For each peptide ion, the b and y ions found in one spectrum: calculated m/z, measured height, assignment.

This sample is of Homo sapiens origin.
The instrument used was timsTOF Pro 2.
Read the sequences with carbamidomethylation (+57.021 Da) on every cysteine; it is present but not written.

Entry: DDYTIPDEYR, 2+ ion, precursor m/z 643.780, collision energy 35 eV
	231.06 = 134 b2
	338.18 = 180 y2
	394.12 = 103 b3
	467.22 = 165 y3
	495.17 = 173 b4
	582.25 = 88 y4
	608.26 = 273 b5
	679.30 = 1000 y5
	792.39 = 155 y6
	893.44 = 335 y7
	1056.50 = 54 y8

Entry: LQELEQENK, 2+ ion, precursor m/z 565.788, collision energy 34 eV
	371.19 = 921 b3
	484.28 = 1000 b4
	518.26 = 145 y4
	647.30 = 829 y5
	760.38 = 619 y6
	889.43 = 487 y7

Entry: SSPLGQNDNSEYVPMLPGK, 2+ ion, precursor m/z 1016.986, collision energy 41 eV
	272.12 = 82 b3
	301.19 = 238 y3
	385.21 = 316 b4
	414.27 = 238 y4
	545.31 = 283 y5
	570.29 = 254 b6
	642.36 = 1000 y6
	684.33 = 258 b7
	741.43 = 172 y7
	799.36 = 312 b8
	904.50 = 229 y8
	913.40 = 213 b9
	1000.43 = 229 b10
	1033.54 = 123 y9
	1129.48 = 45 b11
	1292.54 = 201 b12
	1391.61 = 193 b13